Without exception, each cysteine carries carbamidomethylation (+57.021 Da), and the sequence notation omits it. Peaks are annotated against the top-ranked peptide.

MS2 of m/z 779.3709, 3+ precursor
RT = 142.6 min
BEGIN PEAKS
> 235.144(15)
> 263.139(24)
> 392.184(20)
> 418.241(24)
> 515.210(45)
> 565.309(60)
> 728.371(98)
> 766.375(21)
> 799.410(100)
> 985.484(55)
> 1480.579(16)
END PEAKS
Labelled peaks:
799.410: y7
728.371: y6
565.309: y5
985.484: y8
515.210: int PSSQD
263.139: b2
418.241: y4
766.375: b6
392.184: b3
235.144: a2
Ranked matches:
1) VYEINFPSSQDAWAYFSVGR 0.90
Modified residues: none
Monoisotopic mass: 2335.0909 Da
Matched intensity: 97%
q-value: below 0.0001
Protein: Acetyl-CoA carboxylase (pod-2, H2L0M0)
Protein positions: 571-590
Measured neutral mass: 2335.091 Da

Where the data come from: Taxonomy: Caenorhabditis elegans. Conditions of this sample: material: whole animals, neuronal proteins labelled by TurboID; genotype: pan-neuronal pkc-1(A160E) gain of function; pan-neuronal TurboID; time: young adult; extract: streptavidin-enriched proteins, total peptides. The peptides result from digestion with trypsin. Fragmentation was carried out by HCD, with Q Exactive HF as the instrument.